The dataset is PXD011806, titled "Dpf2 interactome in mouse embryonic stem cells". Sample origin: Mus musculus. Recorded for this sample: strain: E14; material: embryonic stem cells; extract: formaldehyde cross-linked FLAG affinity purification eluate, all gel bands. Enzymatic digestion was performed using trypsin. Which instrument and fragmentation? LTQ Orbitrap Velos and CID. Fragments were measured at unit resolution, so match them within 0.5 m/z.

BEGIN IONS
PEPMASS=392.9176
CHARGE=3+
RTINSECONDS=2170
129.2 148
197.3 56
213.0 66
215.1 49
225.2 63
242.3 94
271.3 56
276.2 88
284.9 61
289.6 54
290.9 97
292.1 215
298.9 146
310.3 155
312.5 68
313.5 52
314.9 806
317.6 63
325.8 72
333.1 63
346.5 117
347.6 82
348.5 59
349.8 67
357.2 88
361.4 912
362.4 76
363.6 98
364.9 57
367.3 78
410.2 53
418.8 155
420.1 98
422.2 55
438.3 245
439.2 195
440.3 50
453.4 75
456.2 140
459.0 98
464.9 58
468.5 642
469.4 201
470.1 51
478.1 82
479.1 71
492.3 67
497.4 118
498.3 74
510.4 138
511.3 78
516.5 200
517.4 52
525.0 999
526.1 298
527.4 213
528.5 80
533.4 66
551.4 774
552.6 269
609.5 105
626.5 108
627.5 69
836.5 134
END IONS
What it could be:
1. KIVDAVIKYK | 99%
Theoretical neutral mass: 1175.7278 Da
Error: +2.7 ppm
Explained intensity: 55%
Bonds covered: 8 of 9
From protein: SWI/SNF-related matrix-associated actin-dependent regulator of chromatin subfamily A member 4 (Smarca4, Q3TKT4)
Position in protein: 1431-1440
Taxon: Mus musculus
Observed mass: 1175.731 Da
Fragment annotation: y1-H2O at 129.2, b2-NH3 at 225.2, b2 at 242.3, y2-H2O at 292.1, y2 at 310.3, y5 2+ at 325.8, y6 2+ at 361.4, y7 2+ at 418.8, y3 at 438.3, b4 at 456.2, y8 2+ at 468.5, b5-NH3 at 510.4, y9 2+ at 525.0, b5 at 527.4, b5 iso1 at 528.5, y4-H2O at 533.4, y4 at 551.4, y4 iso1 at 552.6, b6 at 626.5, y7 at 836.5